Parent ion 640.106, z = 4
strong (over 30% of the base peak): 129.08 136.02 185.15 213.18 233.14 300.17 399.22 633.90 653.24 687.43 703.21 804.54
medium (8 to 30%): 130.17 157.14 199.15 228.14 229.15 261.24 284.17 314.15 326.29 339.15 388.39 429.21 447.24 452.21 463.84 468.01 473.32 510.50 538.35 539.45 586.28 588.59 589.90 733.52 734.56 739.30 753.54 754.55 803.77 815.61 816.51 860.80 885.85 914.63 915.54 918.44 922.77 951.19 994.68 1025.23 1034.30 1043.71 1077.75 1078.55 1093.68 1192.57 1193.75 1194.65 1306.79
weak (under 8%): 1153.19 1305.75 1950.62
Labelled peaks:
| m/z | ion |
|---|---|
| 129.08 | y1-H2O |
| 136.02 | immonium Y |
| 185.15 | a2 |
| 213.18 | b2 |
| 326.29 | b3 |
| 388.39 | y3 |
| 473.32 | b4 |
| 539.45 | y9 2+ |
| 653.24 | y11 2+ |
| 687.43 | y6 |
| 703.21 | y12 2+ |
| 753.54 | y13 2+ |
| 815.61 | y7 |
| 914.63 | y8 |
| 951.19 | y16 2+ |
| 994.68 | y17 2+ |
| 1034.30 | y18-H2O 2+ |
| 1077.75 | y9 |
| 1192.57 | y10 |
| 1193.75 | y10 isotope |
| 1305.75 | y11 |
Possible peptides: {"VLIFPSYMTTVIDYVKPSDLKK": 0.99}
PTMs: none; Molecular formula: C121H193N25O33S; Calculated mass: 2556.3913 Da; Intensity explained: 46%; Cleavages seen: 14 of 21; Protein: CDK5 and ABL1 enzyme substrate 1 (CABLES1, Q8TDN4); Organism: Homo sapiens; Measured neutral mass: 2556.395 Da; Stretches of unproven order: V1-L2, Y7-T9, P17-D19, L20-K22

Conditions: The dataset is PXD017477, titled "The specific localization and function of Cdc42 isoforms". Biological source: Homo sapiens. Sample details: strain: HEK; material: cell lysate; extract: GFP-Trap immunoprecipitation, on-bead trypsin/LysC digest; time: 2 days after transfection. Digestion protease: trypsin. Which instrument and fragmentation? Orbitrap Fusion and HCD. MS2 resolution: low (0.5 m/z tolerance).